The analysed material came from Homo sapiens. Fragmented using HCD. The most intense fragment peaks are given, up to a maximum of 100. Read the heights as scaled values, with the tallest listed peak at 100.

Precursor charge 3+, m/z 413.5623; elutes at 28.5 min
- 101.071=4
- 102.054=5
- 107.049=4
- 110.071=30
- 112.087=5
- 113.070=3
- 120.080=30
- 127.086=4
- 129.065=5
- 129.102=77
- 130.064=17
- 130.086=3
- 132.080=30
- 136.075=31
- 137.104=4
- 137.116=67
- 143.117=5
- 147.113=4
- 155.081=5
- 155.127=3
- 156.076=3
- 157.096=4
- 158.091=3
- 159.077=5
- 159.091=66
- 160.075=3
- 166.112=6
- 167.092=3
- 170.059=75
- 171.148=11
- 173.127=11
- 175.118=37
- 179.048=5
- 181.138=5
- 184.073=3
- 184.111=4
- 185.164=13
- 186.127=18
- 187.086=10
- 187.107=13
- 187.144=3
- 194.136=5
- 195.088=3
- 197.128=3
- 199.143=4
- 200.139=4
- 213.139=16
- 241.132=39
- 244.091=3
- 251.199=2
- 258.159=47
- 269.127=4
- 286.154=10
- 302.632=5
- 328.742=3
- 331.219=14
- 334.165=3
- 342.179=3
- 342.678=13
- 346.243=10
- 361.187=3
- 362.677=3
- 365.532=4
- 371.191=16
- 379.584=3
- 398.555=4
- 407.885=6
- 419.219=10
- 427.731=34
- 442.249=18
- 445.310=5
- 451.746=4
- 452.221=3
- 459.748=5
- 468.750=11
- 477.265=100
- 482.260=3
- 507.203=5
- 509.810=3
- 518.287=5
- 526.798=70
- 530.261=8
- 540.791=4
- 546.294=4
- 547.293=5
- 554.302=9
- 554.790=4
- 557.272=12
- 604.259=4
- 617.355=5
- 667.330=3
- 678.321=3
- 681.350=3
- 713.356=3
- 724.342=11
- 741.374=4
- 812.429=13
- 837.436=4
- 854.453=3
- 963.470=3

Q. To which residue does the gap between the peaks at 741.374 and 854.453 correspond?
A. The gap amounts to 113.079; the matching residue is leucine or isoleucine (L/I) at residue mass 113.084.

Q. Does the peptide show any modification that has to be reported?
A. Modifications to report: none.

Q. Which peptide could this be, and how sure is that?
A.
- WVVLGHSERR (confidence 99%)

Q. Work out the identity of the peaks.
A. 175.118: y1; 331.219: y2; 166.112: y2^2; 547.293: y4; 342.678: y5^2; 741.374: y6; 371.191: y6^2; 854.453: y7; 427.731: y7^2; 477.265: y8^2; 526.798: y9^2; 286.154: b2; 158.091: y1-17; 442.249: y3-18; 530.261: y4-17; 667.330: y5-17; 334.165: y5-17^2; 724.342: y6-17; 362.677: y6-17^2; 837.436: y7-17; 419.219: y7-17^2; 468.750: y8-17^2; 518.287: y9-17^2; 258.159: a2; 407.885: precursor-17^3; 167.092: internal GH-28; 171.148: internal VV-28; 195.088: internal GH; 199.143: internal VV; 102.054: E immonium; 110.071: H immonium; 112.087: R-17 immonium; 159.091: W immonium

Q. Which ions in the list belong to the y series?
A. y1, y2, y4, y5, y6, y7, y8 and y9.